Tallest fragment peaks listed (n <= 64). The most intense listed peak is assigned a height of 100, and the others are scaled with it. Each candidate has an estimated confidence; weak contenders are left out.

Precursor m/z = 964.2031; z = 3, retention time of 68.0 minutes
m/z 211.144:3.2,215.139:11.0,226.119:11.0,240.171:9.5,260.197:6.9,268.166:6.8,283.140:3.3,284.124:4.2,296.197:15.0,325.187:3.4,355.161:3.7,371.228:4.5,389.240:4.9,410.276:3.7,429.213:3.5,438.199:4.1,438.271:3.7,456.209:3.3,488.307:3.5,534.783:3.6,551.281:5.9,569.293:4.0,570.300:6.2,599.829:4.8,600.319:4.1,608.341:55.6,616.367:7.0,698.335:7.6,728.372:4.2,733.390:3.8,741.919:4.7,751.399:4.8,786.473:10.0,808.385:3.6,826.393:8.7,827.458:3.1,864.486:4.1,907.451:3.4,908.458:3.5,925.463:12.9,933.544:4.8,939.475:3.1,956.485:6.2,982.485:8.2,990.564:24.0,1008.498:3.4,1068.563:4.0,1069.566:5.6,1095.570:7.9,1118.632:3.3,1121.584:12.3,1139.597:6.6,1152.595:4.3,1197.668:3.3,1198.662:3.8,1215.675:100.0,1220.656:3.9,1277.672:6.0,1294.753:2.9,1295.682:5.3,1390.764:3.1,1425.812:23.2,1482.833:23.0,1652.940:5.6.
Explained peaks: 260.197 (y2 +LK) | 389.240 (y3 +E) | 488.307 (y4 +V) | 616.367 (y5 +Q) | 786.473 (y7 +GI) | 933.544 (y8 +F) | 990.564 (y9 +G) | 1215.675 (y11 +PQ) | 608.341 (y11^2) | 1425.812 (y13 +PI) | 1482.833 (y14 +G) | 741.919 (y14^2) | 1652.940 (y16 +GI) | 215.139 (b2 +IT) | 1068.563 (b11) | 1139.597 (b12 +A) | 1295.682 (b14 +VG) | 371.228 (y3-18) | 1197.668 (y11-18) | 599.829 (y11-17^2) | 296.197 (b3-18) | 751.399 (b8-18) | 864.486 (b9-18) | 1121.584 (b12-18) | 1220.656 (b13-18) | 1277.672 (b14-18) | 1390.764 (b15-18) | 211.144 (internal-PI) | 226.119 (internal-PQ) | 268.166 (internal-VPA) | 283.140 (internal-PQG) | 284.124 (internal-PAD) | 325.187 (internal-GIGP) | 355.161 (internal-PADA) | 456.209 (internal-PADAT) | 569.293 (internal-PADATI) | 600.319 (internal-PQGFGI) | 1198.662 (y11-18 13C)
Assignment: ITVPADATIEGAVGIGPIPQGFGIQVELK
Confidence: 0.99
Molecular formula: C132H216N32O40
Calculated monoisotopic mass: 2889.5852 Da
Bonds covered: 15 of 28
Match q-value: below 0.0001
Protein: Organic hydroperoxide resistance protein (ohr, Q0K4W6)
Species: Cupriavidus necator
Precursor neutral mass: 2889.587 Da

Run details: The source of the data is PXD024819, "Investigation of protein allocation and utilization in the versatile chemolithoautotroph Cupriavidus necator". The sample derives from Cupriavidus necator H16. Sample details: strain: H16 (DSM 428); genome: GCA_000009285.2; material: whole cells; setting: chemostat steady state; medium: minimal medium, ammonium limitation (fructose carbon source); dilution rate: 0.25 per hour. Proteins were digested with trypsin. Fragment spectra were generated by HCD and measured on Q Exactive HF.